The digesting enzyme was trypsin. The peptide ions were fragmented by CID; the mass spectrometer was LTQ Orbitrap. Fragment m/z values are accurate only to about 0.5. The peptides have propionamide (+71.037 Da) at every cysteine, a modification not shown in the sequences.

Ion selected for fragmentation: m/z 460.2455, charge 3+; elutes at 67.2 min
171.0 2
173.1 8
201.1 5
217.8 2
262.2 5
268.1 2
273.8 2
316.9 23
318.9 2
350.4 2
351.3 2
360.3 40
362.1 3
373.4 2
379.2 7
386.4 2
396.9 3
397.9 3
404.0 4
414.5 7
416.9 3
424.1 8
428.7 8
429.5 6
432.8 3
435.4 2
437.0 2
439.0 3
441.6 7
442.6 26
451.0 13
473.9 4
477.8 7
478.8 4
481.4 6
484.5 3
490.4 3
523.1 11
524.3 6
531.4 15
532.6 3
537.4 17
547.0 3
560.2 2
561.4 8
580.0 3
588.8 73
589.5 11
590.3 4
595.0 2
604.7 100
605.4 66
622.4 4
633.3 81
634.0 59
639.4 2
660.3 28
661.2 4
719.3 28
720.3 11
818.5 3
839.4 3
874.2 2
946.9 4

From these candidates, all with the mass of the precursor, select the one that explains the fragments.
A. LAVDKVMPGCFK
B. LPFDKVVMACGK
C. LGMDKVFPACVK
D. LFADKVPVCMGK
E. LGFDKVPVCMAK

LGFDKVPVCMAK, labeled E. Series b and y, matched ions: 4 for A, 4 for B, 6 for C, 7 for D and 18 for E.

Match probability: 99%
Labelled peaks:
  523.1 y4
  622.4 y5
  719.3 y6
  360.3 y6++
  818.5 y7
  473.9 y8++
  531.4 y9++
  604.7 y10++
  633.3 y11++
  171.0 b2
  561.4 b5
  660.3 b6
  379.2 b7++
  428.7 b8++
  661.2 b6 isotope
  720.3 y6 isotope